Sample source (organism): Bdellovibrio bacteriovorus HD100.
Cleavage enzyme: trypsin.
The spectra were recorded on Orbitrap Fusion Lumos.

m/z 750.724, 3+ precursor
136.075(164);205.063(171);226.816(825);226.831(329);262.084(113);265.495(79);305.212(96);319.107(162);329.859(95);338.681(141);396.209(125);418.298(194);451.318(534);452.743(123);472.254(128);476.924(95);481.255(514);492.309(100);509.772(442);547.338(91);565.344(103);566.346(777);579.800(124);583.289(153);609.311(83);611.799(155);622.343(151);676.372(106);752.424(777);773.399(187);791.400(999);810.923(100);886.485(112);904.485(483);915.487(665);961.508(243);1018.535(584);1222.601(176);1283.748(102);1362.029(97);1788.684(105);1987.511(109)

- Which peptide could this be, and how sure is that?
  [+304.2071]-IEEDLGGM[+15.9949]GLYWDK[+304.2071]
Confidence: near certain
Competing matches: nothing close

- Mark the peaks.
  791.400 (b4); 752.424 (y3); 566.346 (y2); 915.487 (y4); 1018.535 (b7); 451.318 (y1); 904.485 (b5); 961.508 (b6); 418.298 (b1); 773.399 (b4-H2O); 1222.601 (b9); 205.063 (int GM[+15.9949]); 136.075 (Imm-Y); 319.107 (int GGM[+15.9949]G); 262.084 (int GGM[+15.9949]); 886.485 (b5-H2O); 676.372 (b3); 305.212 (cleaved tag); 547.338 (b2)

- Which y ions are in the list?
  y1, y2, y3 and y4.